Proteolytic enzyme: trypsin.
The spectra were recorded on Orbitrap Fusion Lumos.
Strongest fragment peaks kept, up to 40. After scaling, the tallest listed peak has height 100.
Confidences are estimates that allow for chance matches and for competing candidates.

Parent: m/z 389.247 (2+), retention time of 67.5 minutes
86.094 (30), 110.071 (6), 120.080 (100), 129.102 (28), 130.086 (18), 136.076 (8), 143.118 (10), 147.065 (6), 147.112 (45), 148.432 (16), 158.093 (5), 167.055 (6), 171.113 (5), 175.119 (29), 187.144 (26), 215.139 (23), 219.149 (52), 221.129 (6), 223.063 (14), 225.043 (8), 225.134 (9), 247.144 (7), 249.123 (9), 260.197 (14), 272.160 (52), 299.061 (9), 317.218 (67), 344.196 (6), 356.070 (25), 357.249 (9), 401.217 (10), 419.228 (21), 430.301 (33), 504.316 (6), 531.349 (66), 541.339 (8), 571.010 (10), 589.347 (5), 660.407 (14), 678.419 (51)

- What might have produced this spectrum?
  1) VFTIGIK (secure)

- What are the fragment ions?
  {"Imm-F": 120.080, "y3": 317.218, "y5": 531.349, "int TIG": 272.160, "a2": 219.149, "y6": 678.419, "y1": 147.112, "y4": 430.301, "y1-H2O": 129.102, "int TI-CO": 187.144, "int TI": 215.139, "int FTIG": 419.228, "y1-NH3": 130.086, "y2": 260.197, "y6-H2O": 660.407, "int IG-CO": 143.118, "int FT": 249.123, "b2": 247.144, "int FT-CO": 221.129, "int IG": 171.113}

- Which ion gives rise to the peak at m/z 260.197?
  It is y2 at m/z 260.197: the last 2 residues (IK), charge 1+.